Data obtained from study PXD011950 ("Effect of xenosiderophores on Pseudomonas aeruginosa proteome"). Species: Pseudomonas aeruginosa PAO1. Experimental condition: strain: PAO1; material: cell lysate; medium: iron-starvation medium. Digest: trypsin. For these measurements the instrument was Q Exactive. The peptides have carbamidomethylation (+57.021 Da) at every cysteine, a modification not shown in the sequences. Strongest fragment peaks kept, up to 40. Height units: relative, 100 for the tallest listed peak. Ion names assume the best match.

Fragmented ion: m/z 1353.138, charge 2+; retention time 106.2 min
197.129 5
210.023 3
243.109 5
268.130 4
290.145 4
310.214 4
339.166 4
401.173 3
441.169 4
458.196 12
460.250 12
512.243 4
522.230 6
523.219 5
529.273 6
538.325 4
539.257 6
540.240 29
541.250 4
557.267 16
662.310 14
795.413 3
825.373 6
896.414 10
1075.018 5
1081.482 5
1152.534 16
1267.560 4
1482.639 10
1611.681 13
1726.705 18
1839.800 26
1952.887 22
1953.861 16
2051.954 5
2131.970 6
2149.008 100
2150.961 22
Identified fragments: y2 +DR 290.145, y4 +AV 460.250, y6 +SD 662.310, y7 +Y 825.373, y8 +A 896.414, y10 +GQ 1081.482, y11 +A 1152.534, y12 +D 1267.560, y14 +QS 1482.639, y15 +E 1611.681, y16 +D 1726.705, y17 +L 1839.800, y18 +I 1952.887, y19 +V 2051.954, y20 +P 2149.008, y20(2+) 1075.018, b4 401.173, b5 +G 458.196, b6 +V 557.267, y20-NH3 2131.970, b5-NH3 441.169, b6-H2O 539.257, b6-NH3 540.240, a6 529.273, int. VP 197.129, int. NQ 243.109, int. PVI 310.214, int. PVILD 538.325
Call: ASNQGVPVILDEQSDAGQAYSDAVDR - secure, 99%
Formula: C112H177N33O45 | Monoisotopic mass: 2704.2576 Da | Explained intensity: 84% | Bond coverage: 17 of 25 | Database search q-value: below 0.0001 | From protein: Septum site-determining protein MinD (minD, Q9HYZ6) | Location: 219-244 | Precursor neutral mass: 2704.261 Da | Order not shown by the fragments: A1-Q4, Q13-S14, G17-Q18, S21-D22, A23-V24, D25-R26